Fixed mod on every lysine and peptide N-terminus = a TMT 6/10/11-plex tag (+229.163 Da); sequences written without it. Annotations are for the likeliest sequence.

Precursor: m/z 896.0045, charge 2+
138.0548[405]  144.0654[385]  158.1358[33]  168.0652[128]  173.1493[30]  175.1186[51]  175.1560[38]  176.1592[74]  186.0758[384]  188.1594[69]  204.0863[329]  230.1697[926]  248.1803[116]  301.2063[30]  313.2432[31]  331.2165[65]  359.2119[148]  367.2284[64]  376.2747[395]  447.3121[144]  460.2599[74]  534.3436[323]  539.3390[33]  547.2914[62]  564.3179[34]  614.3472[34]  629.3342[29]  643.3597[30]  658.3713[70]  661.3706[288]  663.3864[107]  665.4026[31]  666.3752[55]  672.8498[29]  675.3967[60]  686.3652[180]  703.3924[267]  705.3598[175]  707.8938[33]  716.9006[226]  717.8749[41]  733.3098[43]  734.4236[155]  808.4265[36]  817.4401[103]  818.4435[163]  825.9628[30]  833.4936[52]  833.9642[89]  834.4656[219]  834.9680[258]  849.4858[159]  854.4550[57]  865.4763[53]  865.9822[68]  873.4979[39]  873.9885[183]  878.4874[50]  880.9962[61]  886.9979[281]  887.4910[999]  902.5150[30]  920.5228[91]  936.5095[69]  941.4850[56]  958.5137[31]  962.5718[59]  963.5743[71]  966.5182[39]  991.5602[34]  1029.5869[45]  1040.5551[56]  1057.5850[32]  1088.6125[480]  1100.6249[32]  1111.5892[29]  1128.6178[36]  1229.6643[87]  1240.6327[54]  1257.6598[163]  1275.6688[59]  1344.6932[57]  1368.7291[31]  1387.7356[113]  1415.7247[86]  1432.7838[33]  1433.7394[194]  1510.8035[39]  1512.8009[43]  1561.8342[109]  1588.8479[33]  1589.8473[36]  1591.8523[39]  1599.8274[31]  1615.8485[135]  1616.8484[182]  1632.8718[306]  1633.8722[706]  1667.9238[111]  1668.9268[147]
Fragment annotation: 376.27 is y1, 447.31 is y2, 534.34 is y3, 663.39 is y4, 734.42 is y5, 833.49 is y6, 920.52 is y7, 991.56 is y8, 1088.61 is y9, 666.38 is y11++, 1432.78 is y12, 716.90 is y12++, 359.21 is b1, 460.26 is b2, 547.29 is b3, 703.39 is b4, 958.51 is b7, 1057.59 is b8, 1128.62 is b9, 1257.66 is b10, 629.33 is b10++, 1344.69 is b11, 672.85 is b11++, 1415.72 is b12, 902.52 is y7-H2O, 614.35 is y10-NH3++, 707.89 is y12-H2O++, 686.37 is b4-NH3, 854.46 is b6-NH3, 941.49 is b7-NH3, 1040.56 is b8-NH3, 1111.59 is b9-NH3, 1240.63 is b10-NH3, 331.22 is a1, 675.40 is a4, 1029.59 is a8, 1100.62 is a9, 1229.66 is a10, 1387.74 is a12, 887.00 is precursor-H2O++, 887.49 is precursor-NH3++, 230.17 is cleaved tag
Candidate: ETSRPASVAESAK
Reliability: 99%
Modified residues: only the fixed ones; Formula: C70[13C]8H133N19[15N]2O26; Calculated mass: 1789.9940 Da; Precursor error: +0.3 ppm; Matched intensity: 48%; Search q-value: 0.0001; Source protein: Microtubule-associated protein futsch (futsch, Q9W596); Position in protein: 1984-1996; Species: Drosophila melanogaster; Measured neutral mass: 1789.994 Da; Stretches of unproven order: none

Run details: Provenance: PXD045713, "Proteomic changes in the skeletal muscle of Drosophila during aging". The origin of the sample is Drosophila melanogaster. Sample details: run type: fraction series; strain: w1118; material: thorax (skeletal muscle), male; mixed conditions: age 1 week and 8 weeks; fraction: 6. The sample was digested using trypsin. Measured on Orbitrap Fusion (HCD).